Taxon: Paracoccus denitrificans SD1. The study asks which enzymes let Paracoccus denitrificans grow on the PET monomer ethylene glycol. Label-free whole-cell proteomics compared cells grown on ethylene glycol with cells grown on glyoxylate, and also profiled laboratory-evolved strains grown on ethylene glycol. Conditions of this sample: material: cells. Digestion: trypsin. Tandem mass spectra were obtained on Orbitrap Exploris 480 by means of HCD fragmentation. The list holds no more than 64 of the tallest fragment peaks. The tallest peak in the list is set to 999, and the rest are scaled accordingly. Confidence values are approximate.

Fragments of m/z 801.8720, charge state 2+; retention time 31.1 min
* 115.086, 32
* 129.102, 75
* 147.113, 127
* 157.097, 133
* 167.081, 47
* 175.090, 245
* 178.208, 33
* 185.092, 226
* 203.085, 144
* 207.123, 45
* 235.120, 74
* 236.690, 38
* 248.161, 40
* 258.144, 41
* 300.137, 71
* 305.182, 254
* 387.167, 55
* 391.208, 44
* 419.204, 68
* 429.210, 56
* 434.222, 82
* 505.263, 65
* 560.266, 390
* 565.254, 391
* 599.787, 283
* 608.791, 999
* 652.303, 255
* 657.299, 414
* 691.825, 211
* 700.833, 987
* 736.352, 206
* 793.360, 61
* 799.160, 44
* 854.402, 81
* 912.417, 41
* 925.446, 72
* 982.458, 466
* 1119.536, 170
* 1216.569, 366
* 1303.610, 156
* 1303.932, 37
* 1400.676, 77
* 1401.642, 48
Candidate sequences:
1. MAPSPHGAYWAEGTK (prob. 0.99)
Chemical formula: C72H103N19O21S
Explained intensity: 85%
Backbone bonds with an ion: 14 of 14
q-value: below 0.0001
From protein: Carbohydrate ABC transporter substrate-binding protein, CUT1 family (Pden_4387, A1BAA7)
Organism: Paracoccus denitrificans
Observed mass: 1601.729 Da
Stretches of unproven order: none
Marked peaks:
* 115.086, 32 [?]
* 129.102, 75 [y1-18]
* 147.113, 127 [y1]
* 157.097, 133 [PS-28 internal]
* 167.081, 47 [PS-18 internal]
* 175.090, 245 [a2]
* 178.208, 33 [?]
* 185.092, 226 [PS internal]
* 203.085, 144 [b2]
* 207.123, 45 [PH-28 internal]
* 235.120, 74 [PH internal]
* 236.690, 38 [?]
* 248.161, 40 [y2]
* 258.144, 41 [?]
* 300.137, 71 [b3]
* 305.182, 254 [y3]
* 387.167, 55 [b4]
* 391.208, 44 [?]
* 419.204, 68 [PSPH internal]
* 429.210, 56 [?]
* 434.222, 82 [y4]
* 505.263, 65 [y5]
* 560.266, 390 [y10^2]
* 565.254, 391 [?]
* 599.787, 283 [y11-18^2]
* 608.791, 999 [y11^2]
* 652.303, 255 [y12^2]
* 657.299, 414 [?]
* 691.825, 211 [y13-18^2]
* 700.833, 987 [y13^2]
* 736.352, 206 [y14^2]
* 793.360, 61 [p-17^2]
* 799.160, 44 [?]
* 854.402, 81 [y7]
* 912.417, 41 [b9]
* 925.446, 72 [y8]
* 982.458, 466 [y9]
* 1119.536, 170 [y10]
* 1216.569, 366 [y11]
* 1303.610, 156 [y12]
* 1303.932, 37 [?]
* 1400.676, 77 [y13]
* 1401.642, 48 [?]